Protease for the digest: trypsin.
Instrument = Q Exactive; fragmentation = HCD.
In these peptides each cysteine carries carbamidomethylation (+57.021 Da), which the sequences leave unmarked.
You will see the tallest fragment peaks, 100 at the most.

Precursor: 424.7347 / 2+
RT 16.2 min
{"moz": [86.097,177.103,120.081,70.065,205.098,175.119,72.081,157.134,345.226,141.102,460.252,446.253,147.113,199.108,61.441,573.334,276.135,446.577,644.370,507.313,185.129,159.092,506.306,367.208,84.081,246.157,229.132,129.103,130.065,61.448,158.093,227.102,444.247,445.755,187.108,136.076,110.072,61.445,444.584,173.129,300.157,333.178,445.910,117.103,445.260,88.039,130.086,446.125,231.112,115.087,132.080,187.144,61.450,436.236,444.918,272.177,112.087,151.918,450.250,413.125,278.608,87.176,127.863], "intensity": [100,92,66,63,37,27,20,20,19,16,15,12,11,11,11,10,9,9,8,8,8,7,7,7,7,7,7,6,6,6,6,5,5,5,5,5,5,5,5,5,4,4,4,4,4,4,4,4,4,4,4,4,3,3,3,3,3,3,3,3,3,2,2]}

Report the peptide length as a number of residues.
Peptide length = 8 residues.

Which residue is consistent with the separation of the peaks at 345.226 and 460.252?
Between the peaks lies a gap of 115.026, matching aspartate (D), for which the residue mass is 115.027.

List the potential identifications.
GFALDVAR - secure

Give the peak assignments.
- 175.119: y1
- 246.157: y2
- 345.226: y3
- 460.252: y4
- 573.334: y5
- 644.370: y6
- 205.098: b2
- 276.135: b3
- 158.093: y1-NH3
- 229.132: y2-NH3
- 177.103: a2
- 157.134: int. AL-CO
- 185.129: int. AL
- 300.157: int. ALD
- 72.081: V immonium
- 86.097: L/I immonium
- 88.039: D immonium
- 112.087: R-NH3 immonium
- 120.081: F immonium